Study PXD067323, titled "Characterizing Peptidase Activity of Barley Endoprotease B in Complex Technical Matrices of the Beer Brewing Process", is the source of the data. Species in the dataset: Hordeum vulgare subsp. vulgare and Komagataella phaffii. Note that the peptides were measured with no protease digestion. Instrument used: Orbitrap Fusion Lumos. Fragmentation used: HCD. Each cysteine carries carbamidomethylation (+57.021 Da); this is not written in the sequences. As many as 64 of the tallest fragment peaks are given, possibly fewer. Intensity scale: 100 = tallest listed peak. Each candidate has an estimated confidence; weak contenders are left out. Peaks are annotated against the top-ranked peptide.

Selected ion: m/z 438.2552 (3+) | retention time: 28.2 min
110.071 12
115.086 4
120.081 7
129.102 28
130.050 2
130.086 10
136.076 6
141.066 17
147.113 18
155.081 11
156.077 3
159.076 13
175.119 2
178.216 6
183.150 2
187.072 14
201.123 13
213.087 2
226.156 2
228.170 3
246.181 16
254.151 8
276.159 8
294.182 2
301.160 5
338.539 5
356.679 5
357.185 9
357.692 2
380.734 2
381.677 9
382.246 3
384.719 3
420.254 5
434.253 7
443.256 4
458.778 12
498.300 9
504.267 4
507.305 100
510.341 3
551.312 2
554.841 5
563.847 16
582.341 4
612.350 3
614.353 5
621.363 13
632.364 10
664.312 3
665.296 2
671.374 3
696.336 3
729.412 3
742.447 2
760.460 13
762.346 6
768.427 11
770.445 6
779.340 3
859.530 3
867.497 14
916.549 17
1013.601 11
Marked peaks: {"147.113": "y1", "246.181": "y2", "504.267": "y4", "632.364": "y5", "760.460": "y6", "380.734": "y6(2+)", "859.530": "y7", "916.549": "y8", "458.778": "y8(2+)", "1013.601": "y9", "507.305": "y9(2+)", "338.539": "y9(3+)", "563.847": "y10(2+)", "621.363": "y11(2+)", "187.072": "b2", "129.102": "y1-H2O", "130.086": "y1-NH3", "228.170": "y2-H2O", "614.353": "y5-H2O", "742.447": "y6-H2O", "498.300": "y9-H2O(2+)", "554.841": "y10-H2O(2+)", "612.350": "y11-H2O(2+)", "159.076": "a2", "155.081": "PG internal", "254.151": "PGV internal", "382.246": "PGVK internal", "510.341": "PGVKK internal"}
Candidate: ADLPGVKKEEVK (confidence 99%)
Formula: C58H101N15O19
Monoisotopic mass: 1311.7398 Da
Intensity explained: 64%
Backbone bonds with an ion: 10 of 11
Precursor neutral mass: 1311.744 Da